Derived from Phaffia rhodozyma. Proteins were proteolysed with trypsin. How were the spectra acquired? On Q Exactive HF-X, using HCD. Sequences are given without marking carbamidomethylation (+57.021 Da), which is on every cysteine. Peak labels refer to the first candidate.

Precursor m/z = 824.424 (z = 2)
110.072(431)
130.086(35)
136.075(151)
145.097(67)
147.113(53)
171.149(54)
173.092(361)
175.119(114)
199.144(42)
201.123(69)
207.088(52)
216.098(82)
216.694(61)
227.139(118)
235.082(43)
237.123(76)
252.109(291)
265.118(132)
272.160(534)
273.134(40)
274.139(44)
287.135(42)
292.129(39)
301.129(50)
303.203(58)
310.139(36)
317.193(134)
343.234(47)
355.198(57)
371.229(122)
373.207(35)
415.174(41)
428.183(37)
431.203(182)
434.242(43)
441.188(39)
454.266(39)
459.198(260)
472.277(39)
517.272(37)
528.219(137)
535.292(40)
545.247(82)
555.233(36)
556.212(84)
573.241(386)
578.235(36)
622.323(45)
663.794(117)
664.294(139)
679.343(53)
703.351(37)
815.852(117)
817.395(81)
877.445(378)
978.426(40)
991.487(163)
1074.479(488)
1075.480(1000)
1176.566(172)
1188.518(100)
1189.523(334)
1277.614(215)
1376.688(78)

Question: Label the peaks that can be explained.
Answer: y1 +K at 147.113 | y3 +GV at 303.203 | y4 +M at 434.242 | y5 +T at 535.292 | y6 +S at 622.323 | y7 +G at 679.343 | y9 +PT at 877.445 | y10 +N at 991.487 | y12 +GQ at 1176.566 | y13 +T at 1277.614 | y14 +V at 1376.688 | b2 +TA at 173.092 | b3 +V at 272.160 | b4 +V at 371.229 | b5 +T at 472.277 | y1-NH3 at 130.086 | b5-H2O at 454.266 | a2 at 145.097 | a4 at 343.234 | int. TGQ at 287.135

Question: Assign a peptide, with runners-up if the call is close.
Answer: TAVVTGQNPTGSTMGVK
Certainty: 0.99

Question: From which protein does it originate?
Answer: Aromatic amino acid aminotransferase and related proteins (A0A0F7SUL7), residues 249 to 265.

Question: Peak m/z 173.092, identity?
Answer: The peak at m/z 173.092 comes from b2, that is, the first 2 residues (TA), charge 1+.